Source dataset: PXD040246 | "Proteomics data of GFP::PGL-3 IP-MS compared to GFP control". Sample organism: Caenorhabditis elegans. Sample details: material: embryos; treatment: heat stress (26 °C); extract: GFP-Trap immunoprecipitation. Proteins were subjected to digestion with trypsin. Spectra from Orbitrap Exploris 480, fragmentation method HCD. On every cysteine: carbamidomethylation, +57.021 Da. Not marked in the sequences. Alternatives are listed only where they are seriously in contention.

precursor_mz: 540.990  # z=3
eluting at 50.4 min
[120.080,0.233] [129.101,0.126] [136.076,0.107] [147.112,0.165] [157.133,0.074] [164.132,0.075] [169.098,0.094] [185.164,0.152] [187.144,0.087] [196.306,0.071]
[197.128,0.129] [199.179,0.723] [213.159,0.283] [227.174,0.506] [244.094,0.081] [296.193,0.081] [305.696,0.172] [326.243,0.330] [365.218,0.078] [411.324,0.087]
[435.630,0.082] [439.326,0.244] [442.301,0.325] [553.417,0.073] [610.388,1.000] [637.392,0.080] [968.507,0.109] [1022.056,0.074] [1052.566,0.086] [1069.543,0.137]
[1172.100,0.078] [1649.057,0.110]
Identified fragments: 129.101 -> y1-H2O+, 147.112 -> y1+, 169.098 -> int(PA), 185.164 -> int(IV-CO), 197.128 -> int(PV), 199.179 -> a2+, 213.159 -> int(IV), 227.174 -> b2+, 244.094 -> int(NE), 296.193 -> int(PVV), 305.696 -> y6++, 326.243 -> b3+, 365.218 -> int(PAPV), 439.326 -> b4+, 442.301 -> y4+, 610.388 -> y6+, 968.507 -> y9+, 1069.543 -> y10+
ID: LIVLITDNEPAPVVK
Confidence in the match: 99%
Competing matches: n/a
Calculated monoisotopic mass: 1619.9498 Da | Matched intensity: 78% | Bonds covered: 8 of 14 | Organism: Caenorhabditis elegans | Stretches of unproven order: D7-E9, P10-A11, P12-V14